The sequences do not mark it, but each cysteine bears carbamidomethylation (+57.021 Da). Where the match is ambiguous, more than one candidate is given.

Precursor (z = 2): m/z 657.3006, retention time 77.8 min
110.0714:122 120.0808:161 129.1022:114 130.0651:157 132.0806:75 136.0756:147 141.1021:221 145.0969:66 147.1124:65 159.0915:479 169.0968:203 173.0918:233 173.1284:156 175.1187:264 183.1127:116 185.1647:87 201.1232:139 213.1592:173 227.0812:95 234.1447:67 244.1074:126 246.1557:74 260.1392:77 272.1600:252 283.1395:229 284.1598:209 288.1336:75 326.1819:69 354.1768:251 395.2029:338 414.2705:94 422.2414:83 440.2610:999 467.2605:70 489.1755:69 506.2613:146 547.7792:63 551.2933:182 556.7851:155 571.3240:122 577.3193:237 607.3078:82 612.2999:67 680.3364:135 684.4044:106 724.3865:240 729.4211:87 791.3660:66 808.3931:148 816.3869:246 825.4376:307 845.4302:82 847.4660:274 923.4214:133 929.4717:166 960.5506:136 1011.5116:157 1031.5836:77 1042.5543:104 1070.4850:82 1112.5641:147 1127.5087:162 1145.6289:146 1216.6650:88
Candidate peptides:
1. WGFDQEGTFAR (firm)
Calculated monoisotopic mass: 1312.5836 Da
Error: +2.3 ppm
Explained intensity: 20%
Backbone bonds with an ion: 8 of 10
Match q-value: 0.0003
From protein: Sugar phosphate phosphatase (A0A0F7SVK7)
Neutral mass: 1312.587 Da
Residues whose order the peaks leave open: G7-F9
Fragment assignments: 120.0808 F immonium; 159.0915 W immonium; 175.1187 y1; 244.1074 b2; 246.1557 y2; 551.2933 y5; 680.3364 y6; 791.3660 y7-NH3; 808.3931 y7; 923.4214 y8; 1070.4850 y9; 1127.5087 y10
Probable co-eluting peptide: TAVLIGFSGTGYK [z=2] - 147.1124 y1; 173.0918 b2; 272.1600 b3; 612.2999 y6; 816.3869 y8; 929.4717 y9; 1042.5543 y10

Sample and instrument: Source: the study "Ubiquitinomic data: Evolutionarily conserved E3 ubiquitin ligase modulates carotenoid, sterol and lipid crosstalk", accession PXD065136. The sample under study is from Phaffia rhodozyma. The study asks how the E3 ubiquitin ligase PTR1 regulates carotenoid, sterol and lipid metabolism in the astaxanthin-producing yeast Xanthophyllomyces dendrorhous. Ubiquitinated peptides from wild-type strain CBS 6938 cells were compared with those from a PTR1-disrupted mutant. Conditions of this sample: strain: CBS 6938; material: cells; time: 12 h culture; extract: K-ε-GG ubiquitin remnant peptide enrichment. Proteolysis: trypsin. For these measurements the instrument was Q Exactive HF-X and fragmentation was done by HCD.